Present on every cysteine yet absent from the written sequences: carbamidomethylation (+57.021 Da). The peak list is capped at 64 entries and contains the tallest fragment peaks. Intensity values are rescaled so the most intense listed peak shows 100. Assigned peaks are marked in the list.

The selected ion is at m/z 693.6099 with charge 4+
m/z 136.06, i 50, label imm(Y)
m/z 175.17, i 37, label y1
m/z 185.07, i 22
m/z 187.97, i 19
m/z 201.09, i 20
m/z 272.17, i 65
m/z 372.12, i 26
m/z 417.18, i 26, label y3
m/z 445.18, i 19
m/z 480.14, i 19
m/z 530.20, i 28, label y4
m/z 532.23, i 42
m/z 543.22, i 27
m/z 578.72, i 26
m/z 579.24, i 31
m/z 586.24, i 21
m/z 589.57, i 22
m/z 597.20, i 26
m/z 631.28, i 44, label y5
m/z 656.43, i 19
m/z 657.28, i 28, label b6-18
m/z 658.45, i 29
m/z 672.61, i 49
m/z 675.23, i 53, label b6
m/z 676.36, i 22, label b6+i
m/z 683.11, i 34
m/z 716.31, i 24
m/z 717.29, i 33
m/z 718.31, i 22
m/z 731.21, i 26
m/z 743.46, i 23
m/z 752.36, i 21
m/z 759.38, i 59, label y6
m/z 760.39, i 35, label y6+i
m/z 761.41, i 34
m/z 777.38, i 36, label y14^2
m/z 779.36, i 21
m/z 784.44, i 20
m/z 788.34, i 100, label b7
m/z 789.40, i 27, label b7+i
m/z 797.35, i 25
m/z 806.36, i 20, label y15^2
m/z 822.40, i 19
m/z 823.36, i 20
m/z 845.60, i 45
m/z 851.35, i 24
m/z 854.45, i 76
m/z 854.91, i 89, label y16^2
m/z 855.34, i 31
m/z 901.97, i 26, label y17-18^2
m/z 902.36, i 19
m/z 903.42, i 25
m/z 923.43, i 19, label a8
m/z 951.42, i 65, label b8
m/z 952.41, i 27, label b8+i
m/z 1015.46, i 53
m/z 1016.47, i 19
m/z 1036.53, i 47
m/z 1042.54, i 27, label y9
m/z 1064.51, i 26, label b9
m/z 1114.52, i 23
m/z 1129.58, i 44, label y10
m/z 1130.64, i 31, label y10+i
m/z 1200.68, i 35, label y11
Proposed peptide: MRGDNTLYLPGTDHASIAVQTILER
Estimated confidence: firm
Modifications: none
Molecular formula: C119H195N35O39S
Theoretical neutral mass: 2770.4072 Da
Precursor mass error: +1.2 ppm
Intensity explained: 45%
Organism: Trichodesmium erythraeum
Residues the ladder does not order: M1-T6, T12-H14, I17-V19, L23-E24

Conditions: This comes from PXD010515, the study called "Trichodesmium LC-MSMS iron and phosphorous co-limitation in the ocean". Derived from Trichodesmium erythraeum IMS101. The proteins were cleaved with trypsin. Mass spectrometer used: Orbitrap Fusion. Fragment masses are of low resolution, good to about 0.5 m/z.